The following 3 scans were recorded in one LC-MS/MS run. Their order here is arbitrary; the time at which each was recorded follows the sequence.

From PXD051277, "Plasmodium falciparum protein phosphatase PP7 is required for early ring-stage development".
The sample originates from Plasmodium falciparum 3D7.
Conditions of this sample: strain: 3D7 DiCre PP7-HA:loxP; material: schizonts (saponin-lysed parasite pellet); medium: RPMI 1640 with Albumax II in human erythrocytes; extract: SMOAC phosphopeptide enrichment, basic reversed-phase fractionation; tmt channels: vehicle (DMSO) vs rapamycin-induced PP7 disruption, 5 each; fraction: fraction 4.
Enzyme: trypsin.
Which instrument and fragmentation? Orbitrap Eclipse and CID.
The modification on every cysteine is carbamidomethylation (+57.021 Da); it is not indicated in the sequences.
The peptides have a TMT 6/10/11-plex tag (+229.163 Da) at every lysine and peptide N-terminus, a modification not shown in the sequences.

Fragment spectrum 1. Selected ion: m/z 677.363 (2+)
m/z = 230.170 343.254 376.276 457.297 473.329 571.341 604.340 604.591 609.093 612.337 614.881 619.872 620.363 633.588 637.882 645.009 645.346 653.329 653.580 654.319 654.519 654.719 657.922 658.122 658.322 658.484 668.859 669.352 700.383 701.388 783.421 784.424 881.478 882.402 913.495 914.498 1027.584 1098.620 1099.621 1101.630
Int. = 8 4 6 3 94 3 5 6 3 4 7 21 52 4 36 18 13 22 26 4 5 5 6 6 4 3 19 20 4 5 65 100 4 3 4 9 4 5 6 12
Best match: INNET(ph)PK (secure)
Fragment ions: 376.276 is y_1, 473.329 is y_2, 343.254 is b_1, 457.297 is b_2, 571.341 is b_3, 700.383 is b_4, 913.495 is y_6-H3PO4, 783.421 is b_5-H3PO4, 230.170 is whole tag
Eluted at 39.9 min

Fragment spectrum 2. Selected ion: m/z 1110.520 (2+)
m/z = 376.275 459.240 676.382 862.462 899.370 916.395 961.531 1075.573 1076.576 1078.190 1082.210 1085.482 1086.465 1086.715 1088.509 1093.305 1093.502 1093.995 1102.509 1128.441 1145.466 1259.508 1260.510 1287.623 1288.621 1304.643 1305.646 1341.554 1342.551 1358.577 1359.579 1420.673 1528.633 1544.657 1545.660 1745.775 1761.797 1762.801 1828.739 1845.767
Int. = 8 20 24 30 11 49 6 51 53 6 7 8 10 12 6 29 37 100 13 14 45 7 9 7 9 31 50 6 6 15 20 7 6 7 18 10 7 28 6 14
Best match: NDNNNDNDNVWGNEK (secure)
Fragment ions: 376.275 is y_1, 676.382 is y_4, 862.462 is y_5, 961.531 is y_6, 1075.573 is y_7, 1304.643 is y_9, 1761.797 is y_13, 459.240 is b_2, 916.395 is b_6, 1145.466 is b_8, 1259.508 is b_9, 1358.577 is b_10, 1544.657 is b_11, 1287.623 is y_9-NH3, 899.370 is b_6-NH3, 1128.441 is b_8-NH3, 1341.554 is b_10-NH3, 1076.576 is y_7 isotope, 1260.510 is b_9 isotope, 1288.621 is y_9-NH3 isotope, 1342.551 is b_10-NH3 isotope, 1359.579 is b_10 isotope
Eluted at 51.7 min

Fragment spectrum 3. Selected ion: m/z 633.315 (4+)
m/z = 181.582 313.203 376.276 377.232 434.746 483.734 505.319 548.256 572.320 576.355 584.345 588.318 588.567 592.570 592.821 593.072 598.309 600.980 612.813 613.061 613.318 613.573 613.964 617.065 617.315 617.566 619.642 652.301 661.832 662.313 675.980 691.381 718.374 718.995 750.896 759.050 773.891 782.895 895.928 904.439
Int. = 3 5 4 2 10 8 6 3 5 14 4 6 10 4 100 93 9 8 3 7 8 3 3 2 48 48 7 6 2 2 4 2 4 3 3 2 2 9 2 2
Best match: GRLS(ph)QDEIDRM(ox)VNDAEK (secure)
Fragment ions: 376.276 is y_1, 505.319 is y_2, 576.355 is y_3, 691.381 is y_4, 661.832 is y_9 2+, 718.374 is y_10 2+, 782.895 is y_11 2+, 904.439 is y_13 2+, 483.734 is b_6 2+, 548.256 is b_7 2+, 662.313 is b_9 2+, 613.964 is b_13 3+, 652.301 is b_14 3+, 675.980 is b_15 3+, 718.995 is b_16 3+, 750.896 is y_11-CH4SO 2+, 773.891 is y_11-H2O 2+, 895.928 is y_13-NH3 2+, 313.203 is b_4-H3PO4 2+, 377.232 is b_5-H3PO4 2+, 434.746 is b_6-H3PO4 2+, 613.318 is b_9-H3PO4 2+, 617.315 is parent-CH4SO 4+, 617.566 is parent-CH4SO 4+ isotope
Eluted at 57.0 min